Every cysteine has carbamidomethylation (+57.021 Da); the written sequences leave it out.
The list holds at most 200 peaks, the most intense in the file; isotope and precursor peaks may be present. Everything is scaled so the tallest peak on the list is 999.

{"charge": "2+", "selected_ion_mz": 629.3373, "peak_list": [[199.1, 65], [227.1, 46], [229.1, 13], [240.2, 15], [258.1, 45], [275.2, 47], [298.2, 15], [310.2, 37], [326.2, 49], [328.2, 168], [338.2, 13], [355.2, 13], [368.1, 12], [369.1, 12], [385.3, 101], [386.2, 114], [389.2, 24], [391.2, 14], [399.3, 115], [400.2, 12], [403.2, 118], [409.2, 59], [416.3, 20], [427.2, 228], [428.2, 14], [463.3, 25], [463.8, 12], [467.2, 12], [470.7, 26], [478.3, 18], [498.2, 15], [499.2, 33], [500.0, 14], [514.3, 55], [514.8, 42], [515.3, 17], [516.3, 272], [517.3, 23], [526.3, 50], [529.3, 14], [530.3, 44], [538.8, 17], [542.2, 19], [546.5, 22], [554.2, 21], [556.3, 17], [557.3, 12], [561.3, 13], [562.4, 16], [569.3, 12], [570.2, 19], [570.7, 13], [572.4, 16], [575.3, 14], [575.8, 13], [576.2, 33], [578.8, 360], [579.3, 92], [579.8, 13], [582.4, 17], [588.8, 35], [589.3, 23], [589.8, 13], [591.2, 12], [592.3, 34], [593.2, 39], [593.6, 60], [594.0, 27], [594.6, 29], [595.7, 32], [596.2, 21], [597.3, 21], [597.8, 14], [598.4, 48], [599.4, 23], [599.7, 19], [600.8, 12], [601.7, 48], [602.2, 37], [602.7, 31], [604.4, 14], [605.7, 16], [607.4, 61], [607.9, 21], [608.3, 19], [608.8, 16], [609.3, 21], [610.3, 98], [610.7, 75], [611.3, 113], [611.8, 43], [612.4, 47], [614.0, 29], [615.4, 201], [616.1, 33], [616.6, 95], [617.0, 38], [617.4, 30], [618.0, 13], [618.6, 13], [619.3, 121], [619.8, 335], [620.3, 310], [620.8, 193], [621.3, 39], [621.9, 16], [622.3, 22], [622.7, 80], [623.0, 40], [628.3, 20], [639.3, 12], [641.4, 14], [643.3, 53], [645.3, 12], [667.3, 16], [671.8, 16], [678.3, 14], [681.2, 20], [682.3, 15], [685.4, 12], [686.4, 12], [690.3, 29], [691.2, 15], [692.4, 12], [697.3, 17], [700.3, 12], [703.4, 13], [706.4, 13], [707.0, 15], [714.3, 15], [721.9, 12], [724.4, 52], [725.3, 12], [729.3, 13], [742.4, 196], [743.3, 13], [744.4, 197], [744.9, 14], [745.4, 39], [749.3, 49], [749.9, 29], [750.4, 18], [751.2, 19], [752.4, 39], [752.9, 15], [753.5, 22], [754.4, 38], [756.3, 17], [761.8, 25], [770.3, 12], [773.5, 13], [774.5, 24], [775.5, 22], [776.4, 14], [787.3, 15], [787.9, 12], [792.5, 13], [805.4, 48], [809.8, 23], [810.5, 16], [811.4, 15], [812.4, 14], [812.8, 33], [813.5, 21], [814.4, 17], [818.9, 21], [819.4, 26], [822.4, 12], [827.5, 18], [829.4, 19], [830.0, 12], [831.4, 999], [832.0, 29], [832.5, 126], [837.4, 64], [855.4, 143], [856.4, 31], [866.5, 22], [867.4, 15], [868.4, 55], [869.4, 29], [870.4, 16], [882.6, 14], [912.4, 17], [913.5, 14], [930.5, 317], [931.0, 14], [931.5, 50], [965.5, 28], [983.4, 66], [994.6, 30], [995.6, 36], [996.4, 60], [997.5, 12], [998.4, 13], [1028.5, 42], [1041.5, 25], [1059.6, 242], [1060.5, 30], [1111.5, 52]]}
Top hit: TPEVSEVLQQK
Posterior probability: 99%
Other contenders: none in contention
Modified residues: none
Chemical formula: C54H92N14O20
Precursor mass error: -0.9 ppm
Share of listed intensity explained: 51%
Residues whose order the peaks leave open: none
Peak annotations:
275.2 → y2+ +QK
403.2 → y3+ +Q
516.3 → y4+ +L
615.4 → y5+ +V
744.4 → y6+ +E
831.4 → y7+ +S
930.5 → y8+ +V
1059.6 → y9+ +E
578.8 → y10++ +P
199.1 → b2+ +TP
328.2 → b3+ +E
427.2 → b4+ +V
514.3 → b5+ +S
643.3 → b6+ +E
742.4 → b7+ +V
855.4 → b8+ +L
983.4 → b9+ +Q
1111.5 → b10+ +Q
258.1 → y2-NH3+
385.3 → y3-H2O+
386.2 → y3-NH3+
499.2 → y4-NH3+
598.4 → y5-NH3+
813.5 → y7-H2O+
310.2 → b3-H2O+
409.2 → b4-H2O+
724.4 → b7-H2O+
837.4 → b8-H2O+
965.5 → b9-H2O+
399.3 → a4+
620.3 → precursor-H2O++
428.2 → b4+ 13C
517.3 → y4+ 13C
599.4 → y5-NH3+ 13C
725.3 → b7-H2O+ 13C
743.3 → b7+ 13C
856.4 → b8+ 13C
1060.5 → y9+ 13C

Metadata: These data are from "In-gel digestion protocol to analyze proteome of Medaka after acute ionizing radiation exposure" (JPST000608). Digested with trypsin. Fragments were measured at unit resolution, so match them within 0.5 m/z.